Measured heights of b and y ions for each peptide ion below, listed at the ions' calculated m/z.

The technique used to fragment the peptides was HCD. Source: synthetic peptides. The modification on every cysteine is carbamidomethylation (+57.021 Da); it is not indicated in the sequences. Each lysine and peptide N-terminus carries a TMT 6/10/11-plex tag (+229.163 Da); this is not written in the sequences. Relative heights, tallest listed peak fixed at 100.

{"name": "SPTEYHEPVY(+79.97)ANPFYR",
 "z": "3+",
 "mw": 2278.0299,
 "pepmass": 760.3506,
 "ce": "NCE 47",
 "mz_array": [175.119,317.202,338.182,472.737,485.251,515.303,537.259,582.303,585.785,635.319,644.345,696.346,767.383,807.409,944.468,1010.413,1109.482,1206.534],
 "intensity_array": [28.0,50.0,10.0,4.0,2.0,18.0,4.0,20.0,4.0,2.0,100.0,5.0,8.0,33.0,2.0,4.0,4.0,6.0],
 "assignment": ["y1","b1","y2","b6 2+","y3","b3","b7 2+","y4","b8 2+","b9 2+","b4","y5","y6","b5","b6","y7","y8","y9"]}

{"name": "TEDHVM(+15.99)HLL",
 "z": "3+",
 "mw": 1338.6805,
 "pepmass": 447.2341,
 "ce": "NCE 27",
 "mz_array": [132.102,245.186,331.218,356.677,382.245,383.207,406.211,440.721,460.260,479.729,529.280,548.258,575.287,604.800,628.349,712.346,811.415,958.450],
 "intensity_array": [9.0,14.0,1.0,21.0,2.0,5.0,8.0,4.0,9.0,32.0,4.0,100.0,21.0,11.0,3.0,7.0,6.0,8.0],
 "assignment": ["y1","y2","b1","b4 2+","y3","y6 2+","b5 2+","y7 2+","b2","b6 2+","y4","b7 2+","b3","b8 2+","y5","b4","b5","b6"]}

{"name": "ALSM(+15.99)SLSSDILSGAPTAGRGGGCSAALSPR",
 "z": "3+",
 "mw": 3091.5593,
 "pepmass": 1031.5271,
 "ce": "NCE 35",
 "mz_array": [175.119,272.172,301.207,359.204,414.291,501.323,757.878,848.475,865.424,978.508,1032.489,1079.537,1123.053,1137.566,1179.595,1223.111],
 "intensity_array": [10.0,20.0,60.0,10.0,40.0,20.0,20.0,10.0,10.0,100.0,40.0,20.0,20.0,20.0,20.0,30.0],
 "assignment": ["y1","y2","b1","y3","b2","b3","y16 2+","b6","y19 2+","y21 2+","y11","y23 2+","y24 2+","b9","y25 2+","y26 2+"]}

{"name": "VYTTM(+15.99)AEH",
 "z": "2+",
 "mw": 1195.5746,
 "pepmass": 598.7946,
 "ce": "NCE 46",
 "mz_array": [156.077,285.119,329.239,356.156,492.302,593.350,694.397,841.433],
 "intensity_array": [100.0,5.0,45.0,2.0,30.0,26.0,31.0,2.0],
 "assignment": ["y1","y2","b1","y3","b2","b3","b4","b5"]}

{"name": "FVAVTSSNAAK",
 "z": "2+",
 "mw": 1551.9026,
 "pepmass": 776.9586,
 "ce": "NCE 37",
 "mz_array": [376.276,377.239,447.313,476.307,518.350,547.344,632.393,646.413,719.425,747.460,806.457,834.492,907.505,921.524,1006.573,1035.567,1077.610,1106.604,1176.679,1177.641],
 "intensity_array": [49.0,100.0,33.0,78.0,22.0,94.0,15.0,47.0,17.0,20.0,29.0,8.0,47.0,6.0,21.0,14.0,32.0,12.0,16.0,11.0],
 "assignment": ["y1","b1","y2","b2","y3","b3","y4","b4","y5","b5","y6","b6","y7","b7","y8","b8","y9","b9","y10","b10"]}

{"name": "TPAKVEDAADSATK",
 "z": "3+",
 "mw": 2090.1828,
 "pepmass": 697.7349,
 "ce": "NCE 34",
 "mz_array": [331.218,376.276,428.786,477.323,478.321,499.308,542.842,548.361,600.355,635.393,635.874,671.393,728.906,750.419,772.422,796.948,807.941,821.457,832.467,858.464,880.993,892.494,1007.521,1136.563,1235.632],
 "intensity_array": [76.0,23.0,12.0,21.0,17.0,2.0,22.0,12.0,100.0,53.0,17.0,13.0,40.0,16.0,6.0,1.0,3.0,10.0,1.0,2.0,28.0,30.0,6.0,3.0,2.0],
 "assignment": ["b1","y1","b4 2+","y2","b5 2+","b3","b6 2+","y3","b7 2+","y4","b8 2+","b9 2+","b10 2+","y5","b11 2+","y11 2+","b12 2+","y6","y12 2+","b13 2+","y13 2+","y7","y8","y9","y10"]}

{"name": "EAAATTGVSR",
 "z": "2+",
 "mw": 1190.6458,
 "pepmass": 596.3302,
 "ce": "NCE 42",
 "mz_array": [175.119,262.151,359.213,418.241,430.250,501.287,519.289,572.324,620.336,673.372,691.373,762.410,774.419,831.441,833.448,930.509],
 "intensity_array": [90.0,100.0,42.0,7.0,29.0,34.0,5.0,34.0,8.0,22.0,11.0,15.0,9.0,44.0,43.0,8.0],
 "assignment": ["y1","y2","b1","y4","b2","b3","y5","b4","y6","b5","y7","y8","b6","b7","y9","b8"]}

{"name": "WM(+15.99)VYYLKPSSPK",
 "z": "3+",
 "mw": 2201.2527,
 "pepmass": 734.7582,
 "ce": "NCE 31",
 "mz_array": [372.726,376.276,416.250,473.328,551.355,560.361,563.285,607.897,647.393,662.353,689.429,729.915,744.445,770.961,778.441,820.495,821.957,825.417,865.473,894.013,988.480,1101.564,1101.703,1214.787,1377.851,1458.822],
 "intensity_array": [2.0,5.0,18.0,27.0,21.0,9.0,6.0,13.0,6.0,7.0,13.0,77.0,100.0,18.0,1.0,12.0,3.0,6.0,7.0,10.0,6.0,3.0,4.0,2.0,1.0,1.0],
 "assignment": ["y5 2+","y1","b1","y2","y6 2+","y3","b2","y7 2+","y4","b3","y8 2+","b7 2+","y5","y9 2+","b8 2+","y10 2+","b9 2+","b4","b10 2+","y11 2+","b5","b6","y6","y7","y8","b7"]}

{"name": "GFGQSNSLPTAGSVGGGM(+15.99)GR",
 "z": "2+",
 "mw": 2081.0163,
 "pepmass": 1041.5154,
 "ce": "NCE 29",
 "mz_array": [175.119,232.140,287.192,434.260,436.197,491.282,493.219,550.240,619.340,649.309,706.372,736.341,793.362,820.415,864.399,907.447,965.447,1020.531,1062.500,1117.584,1175.584,1218.632,1262.616,1289.669,1346.690,1376.659,1433.722,1463.691,1532.791,1589.812,1591.749,1646.834,1648.771,1703.855,1907.912],
 "intensity_array": [7.0,7.0,12.0,17.0,2.0,9.0,2.0,9.0,24.0,2.0,13.0,3.0,8.0,21.0,5.0,43.0,2.0,100.0,47.0,2.0,6.0,12.0,7.0,13.0,7.0,3.0,8.0,6.0,9.0,4.0,1.0,3.0,4.0,2.0,2.0],
 "assignment": ["y1","y2","b1","b2","y4","b3","y5","y6","b4","y7","b5","y8","y9","b6","y10","b7","y11","b8","y12","b9","y13","b10","y14","b11","b12","y15","b13","y16","b14","b15","y17","b16","y18","b17","b19"]}

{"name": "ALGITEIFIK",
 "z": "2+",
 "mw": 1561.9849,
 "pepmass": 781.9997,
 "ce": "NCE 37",
 "mz_array": [301.207,376.276,414.291,471.313,489.360,584.397,636.428,685.445,749.512,814.487,878.555,927.571,979.603,1074.640,1092.687,1149.708,1187.724,1262.792],
 "intensity_array": [78.0,100.0,39.0,61.0,48.0,39.0,49.0,24.0,29.0,65.0,15.0,46.0,39.0,48.0,10.0,24.0,20.0,23.0],
 "assignment": ["b1","y1","b2","b3","y2","b4","y3","b5","y4","b6","y5","b7","y6","b8","y7","y8","b9","y9"]}

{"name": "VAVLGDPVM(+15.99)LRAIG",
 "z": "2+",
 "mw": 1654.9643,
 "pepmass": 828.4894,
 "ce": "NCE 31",
 "mz_array": [329.239,400.276,416.262,499.344,529.346,612.428,669.450,698.913,734.431,775.449,784.477,790.973,872.502,987.529,1044.551,1157.635,1256.703,1327.740],
 "intensity_array": [27.0,22.0,2.0,26.0,2.0,17.0,4.0,3.0,3.0,2.0,100.0,4.0,48.0,1.0,5.0,3.0,2.0,4.0],
 "assignment": ["b1","b2","y4","b3","y5","b4","b5","b11 2+","b12 2+","y7","b6","b13 2+","y8","y9","y10","y11","y12","y13"]}

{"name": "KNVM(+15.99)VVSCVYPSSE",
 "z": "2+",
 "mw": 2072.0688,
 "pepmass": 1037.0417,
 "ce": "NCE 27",
 "mz_array": [148.060,235.092,322.124,419.177,582.241,587.428,616.875,696.891,746.425,800.539,827.957,841.340,876.483,919.999,928.372,947.575,1046.643,1145.712,1232.744,1392.774,1491.843,1654.906],
 "intensity_array": [1.0,7.0,4.0,86.0,29.0,4.0,7.0,34.0,72.0,3.0,100.0,1.0,3.0,7.0,2.0,2.0,5.0,9.0,3.0,4.0,8.0,10.0],
 "assignment": ["y1","y2","y3","y4","y5","b1","b7 2+","b8 2+","b9 2+","b3","b10 2+","y7","b11 2+","b12 2+","y8","b4","b5","b6","b7","b8","b9","b10"]}